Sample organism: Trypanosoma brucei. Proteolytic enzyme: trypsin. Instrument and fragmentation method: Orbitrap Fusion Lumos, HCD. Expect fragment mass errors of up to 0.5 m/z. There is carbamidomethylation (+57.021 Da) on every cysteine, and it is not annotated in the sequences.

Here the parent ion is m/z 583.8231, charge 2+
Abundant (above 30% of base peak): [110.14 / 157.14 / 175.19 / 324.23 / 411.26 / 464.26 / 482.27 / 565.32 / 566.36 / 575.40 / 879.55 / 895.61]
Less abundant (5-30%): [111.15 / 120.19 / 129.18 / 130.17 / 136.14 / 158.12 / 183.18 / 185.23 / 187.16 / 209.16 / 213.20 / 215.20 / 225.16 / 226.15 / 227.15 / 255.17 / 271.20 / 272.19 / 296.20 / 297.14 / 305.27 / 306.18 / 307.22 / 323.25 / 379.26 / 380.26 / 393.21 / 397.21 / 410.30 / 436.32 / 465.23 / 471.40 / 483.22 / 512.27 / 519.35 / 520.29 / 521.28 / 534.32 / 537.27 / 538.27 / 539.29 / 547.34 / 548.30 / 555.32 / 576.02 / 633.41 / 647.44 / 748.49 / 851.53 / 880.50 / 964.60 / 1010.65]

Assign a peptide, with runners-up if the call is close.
{"RDYVITMIR": 0.99}

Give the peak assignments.
175.19: y1; 520.29: y4; 633.41: y5; 895.61: y7; 1010.65: y8; 272.19: b2; 534.32: b4; 647.44: b5; 324.23: b5 2+; 748.49: b6; 879.55: b7; 157.14: y1-H2O; 255.17: b2-NH3; 129.18: a1; 851.53: a7; 964.60: a8; 136.14: Imm-Y; 880.50: b7 isotope

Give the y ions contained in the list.
y1, y4, y5, y7 and y8.